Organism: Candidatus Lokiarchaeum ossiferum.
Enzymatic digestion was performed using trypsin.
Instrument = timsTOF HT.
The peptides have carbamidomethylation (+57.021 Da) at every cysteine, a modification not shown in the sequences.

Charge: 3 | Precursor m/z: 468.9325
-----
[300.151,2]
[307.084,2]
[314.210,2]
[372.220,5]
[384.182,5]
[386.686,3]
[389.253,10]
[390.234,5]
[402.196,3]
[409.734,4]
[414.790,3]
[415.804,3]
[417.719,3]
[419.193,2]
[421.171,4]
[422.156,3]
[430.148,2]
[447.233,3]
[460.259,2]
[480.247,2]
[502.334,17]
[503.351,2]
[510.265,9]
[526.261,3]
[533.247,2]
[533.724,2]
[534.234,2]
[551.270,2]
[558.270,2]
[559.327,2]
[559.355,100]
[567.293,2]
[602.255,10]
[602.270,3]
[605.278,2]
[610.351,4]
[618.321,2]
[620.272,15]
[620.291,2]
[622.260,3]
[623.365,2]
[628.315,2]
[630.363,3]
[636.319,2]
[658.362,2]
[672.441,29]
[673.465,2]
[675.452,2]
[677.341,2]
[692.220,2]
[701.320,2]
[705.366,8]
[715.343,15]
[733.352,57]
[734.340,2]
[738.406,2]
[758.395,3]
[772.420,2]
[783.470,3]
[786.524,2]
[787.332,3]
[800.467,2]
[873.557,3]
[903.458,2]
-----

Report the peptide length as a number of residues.
13 residues in total.

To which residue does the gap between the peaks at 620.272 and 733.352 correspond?
The gap is 113.080, which matches leucine or isoleucine (L/I), residue mass 113.084.

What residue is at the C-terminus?
Residue: arginine (R).

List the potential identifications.
KGESMSLIGLTLR
Estimated probability: 99%
Other possibilities: n/a

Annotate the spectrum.
* 389.253 = y3
* 502.334 = y4
* 559.355 = y5
* 672.441 = y6
* 610.351 = y11^2+
* 402.196 = b4
* 533.247 = b5
* 620.272 = b6
* 733.352 = b7
* 903.458 = b9
* 372.220 = y3-17
* 384.182 = b4-18
* 602.255 = b6-18
* 715.343 = b7-18
* 314.210 = internal SLI
* 419.193 = internal SMSL

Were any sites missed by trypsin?
Missed after K1; count 1.

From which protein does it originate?
Small ribosomal subunit protein uS15 (rps15, A0ABY6HJY6), residues 43 to 55.

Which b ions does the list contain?
b4, b5, b6, b7 and b9.

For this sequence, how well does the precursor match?
We calculate m/z 468.9342, so the error is -3.5 ppm.